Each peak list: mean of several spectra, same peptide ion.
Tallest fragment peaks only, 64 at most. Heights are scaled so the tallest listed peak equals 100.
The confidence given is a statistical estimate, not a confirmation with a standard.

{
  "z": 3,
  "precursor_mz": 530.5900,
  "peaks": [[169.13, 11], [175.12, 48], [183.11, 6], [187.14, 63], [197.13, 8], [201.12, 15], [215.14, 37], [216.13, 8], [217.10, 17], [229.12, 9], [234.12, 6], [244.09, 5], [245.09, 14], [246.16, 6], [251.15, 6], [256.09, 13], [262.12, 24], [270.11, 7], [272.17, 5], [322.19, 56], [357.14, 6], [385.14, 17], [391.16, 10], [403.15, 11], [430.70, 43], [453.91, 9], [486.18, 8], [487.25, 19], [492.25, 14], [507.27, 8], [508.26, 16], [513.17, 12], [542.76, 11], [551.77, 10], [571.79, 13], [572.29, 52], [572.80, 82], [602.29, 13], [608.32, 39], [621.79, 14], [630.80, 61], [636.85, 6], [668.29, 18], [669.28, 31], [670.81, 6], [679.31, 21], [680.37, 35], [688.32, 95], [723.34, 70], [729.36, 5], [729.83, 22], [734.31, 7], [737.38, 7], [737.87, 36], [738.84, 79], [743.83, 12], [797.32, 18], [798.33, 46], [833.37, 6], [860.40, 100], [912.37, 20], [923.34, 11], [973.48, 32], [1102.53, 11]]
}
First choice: LTDGTELHDTNFAR, 99%
Mods: none; Explained intensity: 56%; Protein match: Pyruvate dehydrogenase [ubiquinone] (poxB, P07003); Position in protein: 476-489; Taxon: Escherichia coli; Order taken from the database: N11-F12
Annotation:
| m/z | ion |
|---|---|
| 175.12 | y1 +R |
| 246.16 | y2 +A |
| 507.27 | y4 +NF |
| 608.32 | y5 +T |
| 723.34 | y6 +D |
| 860.40 | y7 +H |
| 430.70 | y7++ |
| 973.48 | y8 +L |
| 487.25 | y8++ |
| 1102.53 | y9 +E |
| 551.77 | y9++ |
| 602.29 | y10++ +T |
| 630.80 | y11++ +G |
| 688.32 | y12++ +D |
| 738.84 | y13++ +T |
| 215.14 | b2 +LT |
| 542.76 | y9-H2O++ |
| 621.79 | y11-H2O++ |
| 679.31 | y12-H2O++ |
| 729.83 | y13-H2O++ |
| 197.13 | b2-H2O |
| 187.14 | a2 |
| 234.12 | int(NF-CO) |
| 251.15 | int(LH) |
| 262.12 | int(NF) |
| 403.15 | int(DGTE) |

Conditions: Source species: Escherichia coli. Fragmentation | HCD.